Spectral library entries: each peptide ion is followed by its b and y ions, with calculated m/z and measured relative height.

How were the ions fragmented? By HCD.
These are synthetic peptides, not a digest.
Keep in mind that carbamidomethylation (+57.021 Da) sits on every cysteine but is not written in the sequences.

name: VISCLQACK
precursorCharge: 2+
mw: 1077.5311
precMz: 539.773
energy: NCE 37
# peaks
147.113=130 [y1]
213.160=370 [b2]
300.192=40 [b3]
307.143=590 [y2]
378.181=740 [y3]
390.181=20 [y6 2+]
460.222=10 [b4]
506.239=270 [y4]
619.323=330 [y5]
779.354=160 [y6]
866.386=1000 [y7]
979.470=90 [y8]
END

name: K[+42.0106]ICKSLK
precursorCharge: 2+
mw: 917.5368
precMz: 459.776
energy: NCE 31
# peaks
147.113=670 [y1]
260.197=140 [y2]
284.197=250 [b2]
318.181=70 [y5 2+]
330.181=70 [b5 2+]
347.229=230 [y3]
444.228=160 [b3]
475.324=120 [y4]
572.323=70 [b4]
635.354=1000 [y5]
659.354=320 [b5]
748.439=380 [y6]
772.439=220 [b6]
END

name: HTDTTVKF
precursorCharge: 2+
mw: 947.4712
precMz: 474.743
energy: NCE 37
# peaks
166.086=350 [y1]
239.114=1000 [b2]
294.181=850 [y2]
354.141=363 [b3]
392.203=100 [b7 2+]
393.250=62 [y3]
455.188=262 [b4]
556.236=462 [b5]
595.345=25 [y5]
655.305=188 [b6]
710.372=38 [y6]
783.400=25 [b7]
811.420=50 [y7]
END

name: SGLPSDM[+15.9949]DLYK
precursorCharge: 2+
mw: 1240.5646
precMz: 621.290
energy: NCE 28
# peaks
145.061=10 [b2]
147.113=20 [y1]
258.145=60 [b3]
310.176=20 [y2]
423.260=20 [y3]
492.721=1000 [y8 2+]
549.263=40 [y9 2+]
685.323=20 [y5]
800.349=30 [y6]
887.382=90 [y7]
984.434=360 [y8]
END

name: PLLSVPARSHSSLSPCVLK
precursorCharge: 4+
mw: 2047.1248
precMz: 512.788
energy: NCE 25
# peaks
147.113=154 [y1]
211.144=333 [b2]
260.197=128 [y2]
308.678=231 [y5 2+]
324.228=77 [b3]
352.194=154 [y6 2+]
382.552=205 [b11 3+]
411.260=103 [b4]
411.563=282 [b12 3+]
449.258=154 [b13 3+]
478.268=487 [b14 3+]
495.768=77 [y9 2+]
510.329=26 [b5]
510.619=26 [b15 3+]
513.608=231 [y14 3+]
519.296=26 [y4]
529.809=205 [b10 2+]
546.631=128 [y15 3+]
563.963=51 [b16 3+]
564.298=51 [y10 2+]
573.325=77 [b11 2+]
575.642=154 [y16 3+]
613.337=974 [y17 3+]
616.349=769 [y5]
616.841=179 [b12 2+]
651.031=1000 [y18 3+]
673.383=77 [b13 2+]
703.381=564 [y6]
716.899=128 [b14 2+]
721.383=51 [y13 2+]
769.909=590 [y14 2+]
816.465=256 [y7]
819.443=77 [y15 2+]
845.441=103 [b16 2+]
862.959=231 [y16 2+]
894.975=77 [b17 2+]
903.497=128 [y8]
990.529=26 [y9]
END

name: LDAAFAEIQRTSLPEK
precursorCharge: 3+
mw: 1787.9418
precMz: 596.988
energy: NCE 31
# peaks
147.113=220 [y1]
229.118=870 [b2]
276.155=60 [y2]
300.155=410 [b3]
371.193=70 [b4]
373.208=1000 [y3]
415.740=10 [y7 2+]
479.769=30 [y8 2+]
486.292=70 [y4]
518.261=10 [b5]
536.311=130 [y9 2+]
573.324=20 [y5]
600.833=150 [y10 2+]
636.351=510 [y11 2+]
674.372=40 [y6]
709.886=820 [y12 2+]
718.341=10 [b7]
745.404=480 [y13 2+]
780.923=760 [y14 2+]
830.473=80 [y7]
838.436=480 [y15 2+]
958.532=110 [y8]
1071.616=100 [y9]
1200.658=70 [y10]
1271.695=90 [y11]
1303.664=120 [b12]
1416.748=20 [b13]
1418.764=20 [y12]
END

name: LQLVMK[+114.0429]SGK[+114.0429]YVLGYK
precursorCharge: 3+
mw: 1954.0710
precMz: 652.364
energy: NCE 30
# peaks
147.113=190 [y1]
242.150=1000 [b2]
310.176=110 [y2]
355.234=180 [b3]
367.198=300 [y3]
454.302=30 [b4]
480.282=200 [y4]
492.779=50 [y7 2+]
579.350=100 [y5]
685.875=290 [y10 2+]
742.413=200 [y6]
751.395=710 [y11 2+]
800.929=510 [y12 2+]
857.471=680 [y13 2+]
921.501=60 [y14 2+]
984.551=50 [y7]
1041.573=210 [y8]
1128.605=400 [y9]
1370.743=50 [y10]
1501.783=50 [y11]
END

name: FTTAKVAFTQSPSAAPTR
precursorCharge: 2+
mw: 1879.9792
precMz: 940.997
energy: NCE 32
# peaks
175.119=30 [y1]
249.123=70 [b2]
350.171=70 [b3]
373.219=180 [y3]
421.208=110 [b4]
444.257=40 [y4]
549.303=150 [b5]
648.372=440 [b6]
699.378=220 [y7]
719.409=210 [b7]
730.896=180 [y14 2+]
766.415=40 [y15 2+]
786.410=250 [y8]
816.939=80 [y16 2+]
866.477=80 [b8]
867.463=40 [y17 2+]
914.469=200 [y9]
967.525=30 [b9]
1015.517=430 [y10]
1162.585=500 [y11]
1182.615=30 [b11]
1233.622=1000 [y12]
1332.691=570 [y13]
1460.786=70 [y14]
END

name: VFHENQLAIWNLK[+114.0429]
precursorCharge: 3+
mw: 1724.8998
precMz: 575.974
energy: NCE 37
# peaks
247.144=20 [b2]
261.156=1000 [y1]
314.148=90 [b5 2+]
374.240=850 [y2]
378.177=170 [b6 2+]
384.203=310 [b3]
434.719=30 [b7 2+]
488.283=230 [y3]
513.246=260 [b4]
627.289=330 [b5]
674.362=180 [y4]
755.347=880 [b6]
787.446=50 [y5]
858.483=40 [y6]
868.431=260 [b7]
939.468=320 [b8]
1052.552=70 [b9]
END

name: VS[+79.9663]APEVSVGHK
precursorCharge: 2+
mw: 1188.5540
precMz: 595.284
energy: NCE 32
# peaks
147.113=170 [y1]
267.074=20 [b2]
284.172=80 [y2]
341.193=140 [y3]
426.732=1000 [y8 2+]
440.262=90 [y4]
462.251=50 [y9 2+]
527.294=250 [y5]
626.362=250 [y6]
755.405=180 [y7]
852.457=850 [y8]
906.397=20 [b9]
923.495=70 [y9]
END

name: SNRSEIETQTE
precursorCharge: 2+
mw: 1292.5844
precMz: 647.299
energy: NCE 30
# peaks
148.060=410 [y1]
202.082=20 [b2]
249.108=950 [y2]
344.175=20 [b6 2+]
358.183=60 [b3]
377.167=60 [y3]
408.696=100 [b7 2+]
445.215=50 [b4]
459.220=130 [b8 2+]
478.214=80 [y4]
523.249=80 [b9 2+]
573.773=210 [b10 2+]
574.258=370 [b5]
687.342=560 [b6]
816.385=1000 [b7]
917.432=420 [b8]
1045.491=780 [b9]
1146.539=60 [b10]
END

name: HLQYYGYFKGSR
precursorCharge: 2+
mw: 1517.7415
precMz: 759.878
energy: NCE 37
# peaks
175.119=130 [y1]
251.150=1000 [b2]
262.151=30 [y2]
319.172=100 [y3]
379.209=90 [b3]
407.714=10 [y7 2+]
447.267=80 [y4]
489.246=10 [y8 2+]
542.272=50 [b4]
594.336=90 [y5]
757.399=60 [y6]
762.357=20 [b6]
814.421=290 [y7]
977.484=320 [y8]
1140.547=440 [y9]
1268.606=700 [y10]
1381.690=260 [y11]
END